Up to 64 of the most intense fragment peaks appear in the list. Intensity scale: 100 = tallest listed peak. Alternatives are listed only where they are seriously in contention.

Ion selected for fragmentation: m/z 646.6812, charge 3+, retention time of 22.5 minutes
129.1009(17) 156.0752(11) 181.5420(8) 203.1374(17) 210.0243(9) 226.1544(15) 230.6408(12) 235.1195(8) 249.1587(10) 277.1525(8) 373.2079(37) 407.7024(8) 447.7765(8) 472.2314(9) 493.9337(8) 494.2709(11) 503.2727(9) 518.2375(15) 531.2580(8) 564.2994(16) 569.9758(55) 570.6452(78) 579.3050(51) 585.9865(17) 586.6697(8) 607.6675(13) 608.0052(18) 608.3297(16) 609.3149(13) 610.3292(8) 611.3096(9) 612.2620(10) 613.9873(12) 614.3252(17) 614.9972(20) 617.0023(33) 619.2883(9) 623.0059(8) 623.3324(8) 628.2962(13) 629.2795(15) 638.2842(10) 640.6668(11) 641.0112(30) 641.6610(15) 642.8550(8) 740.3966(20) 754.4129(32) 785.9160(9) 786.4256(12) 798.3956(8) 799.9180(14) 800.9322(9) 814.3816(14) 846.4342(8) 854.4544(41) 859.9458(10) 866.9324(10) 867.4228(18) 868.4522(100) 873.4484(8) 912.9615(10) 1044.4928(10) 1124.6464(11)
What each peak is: y2 +LA (203.1374) | y7²⁺ (407.7024) | y8²⁺ +E (472.2314) | y9 +T (1044.4928) | y15³⁺ (570.6452) | y16²⁺ +D (912.9615) | b8²⁺ (447.7765) | b10 +TE (1124.6464) | b14²⁺ (799.9180) | b15²⁺ +H (868.4522) | b15-NH3²⁺ (859.9458) | p-H2O³⁺ (640.6668) | p-NH3³⁺ (641.0112)
Top hit: LDGKRKPVTEARSC[Carbamidomethyl]HLA
Probability: 90%
Alternatives: none
Formula: C81H140N28O25S
Calculated mass: 1937.0265 Da
Bond coverage: 7 of 16
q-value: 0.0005
Precursor neutral mass: 1937.022 Da

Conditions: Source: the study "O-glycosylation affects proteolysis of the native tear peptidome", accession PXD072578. Sample from Homo sapiens. Sample details: material: tear fluid; extract: endogenous peptides (10 kDa filtrate). Protease: none. Peptides were fragmented with HCD and the spectra were recorded on Orbitrap Eclipse.